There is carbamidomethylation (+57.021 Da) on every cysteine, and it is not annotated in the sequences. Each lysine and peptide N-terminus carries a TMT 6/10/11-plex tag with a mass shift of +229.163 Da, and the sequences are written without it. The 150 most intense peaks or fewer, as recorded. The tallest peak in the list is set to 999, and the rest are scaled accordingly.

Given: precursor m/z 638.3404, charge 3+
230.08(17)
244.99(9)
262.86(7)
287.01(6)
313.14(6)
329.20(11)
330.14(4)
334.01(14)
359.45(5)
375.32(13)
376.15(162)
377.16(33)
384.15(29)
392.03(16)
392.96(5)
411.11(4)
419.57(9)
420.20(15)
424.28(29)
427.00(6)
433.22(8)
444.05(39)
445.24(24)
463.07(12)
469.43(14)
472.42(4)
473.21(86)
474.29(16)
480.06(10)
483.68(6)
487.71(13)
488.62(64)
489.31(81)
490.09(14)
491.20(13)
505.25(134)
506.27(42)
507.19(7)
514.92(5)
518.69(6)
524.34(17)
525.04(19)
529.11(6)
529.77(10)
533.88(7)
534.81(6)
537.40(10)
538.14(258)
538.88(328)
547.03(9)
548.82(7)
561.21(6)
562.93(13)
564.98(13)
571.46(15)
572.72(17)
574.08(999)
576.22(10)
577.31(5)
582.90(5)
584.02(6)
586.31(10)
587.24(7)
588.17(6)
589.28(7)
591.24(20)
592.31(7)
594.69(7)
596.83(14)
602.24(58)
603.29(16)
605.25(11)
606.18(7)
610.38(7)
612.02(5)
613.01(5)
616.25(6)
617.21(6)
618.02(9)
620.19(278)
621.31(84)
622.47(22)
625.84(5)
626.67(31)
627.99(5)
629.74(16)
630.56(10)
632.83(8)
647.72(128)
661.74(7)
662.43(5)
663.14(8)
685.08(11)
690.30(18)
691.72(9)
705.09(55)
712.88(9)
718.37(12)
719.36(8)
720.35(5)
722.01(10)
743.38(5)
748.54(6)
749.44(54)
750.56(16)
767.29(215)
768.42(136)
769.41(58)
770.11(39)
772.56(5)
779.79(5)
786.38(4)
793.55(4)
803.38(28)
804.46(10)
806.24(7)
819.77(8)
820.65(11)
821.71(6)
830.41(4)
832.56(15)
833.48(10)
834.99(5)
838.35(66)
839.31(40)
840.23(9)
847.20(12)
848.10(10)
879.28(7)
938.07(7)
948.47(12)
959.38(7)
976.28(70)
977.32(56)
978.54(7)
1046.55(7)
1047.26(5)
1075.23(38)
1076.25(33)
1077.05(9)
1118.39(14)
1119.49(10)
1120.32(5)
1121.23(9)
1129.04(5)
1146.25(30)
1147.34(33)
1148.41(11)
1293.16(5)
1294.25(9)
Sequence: VGANFEEVAFDEK, 99%
Chemical formula: C81[13C]8H135N17[15N]2O27; Error: +0.5 ppm; Bond coverage: 7 of 12; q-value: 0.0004; Organism: Mus musculus; Stretches of unproven order: V1-E6
Fragment ions: 376.15 -> y1 | 505.25 -> y2 | 620.19 -> y3 | 767.29 -> y4 | 384.15 -> y4^2+ | 838.35 -> y5 | 424.28 -> b6^2+ | 976.28 -> b7 | 488.62 -> b7^2+ | 538.14 -> b8^2+ | 574.08 -> b9^2+ | 647.72 -> b10^2+ | 602.24 -> y3-18 | 749.44 -> y4-18 | 377.16 -> y1 13C | 506.27 -> y2 13C | 603.29 -> y3-18 13C | 621.31 -> y3 13C | 750.56 -> y4-18 13C | 768.42 -> y4 13C | 839.31 -> y5 13C

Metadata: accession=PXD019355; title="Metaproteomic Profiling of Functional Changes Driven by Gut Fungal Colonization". Species: Mus musculus. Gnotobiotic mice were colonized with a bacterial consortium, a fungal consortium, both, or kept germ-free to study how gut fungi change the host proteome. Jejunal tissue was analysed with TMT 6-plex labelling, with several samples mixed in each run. Conditions of this sample: material: jejunal tissue. The enzyme used for digestion was trypsin. These are CID spectra acquired on Orbitrap Fusion Lumos. MS2 resolution: low (0.5 m/z tolerance).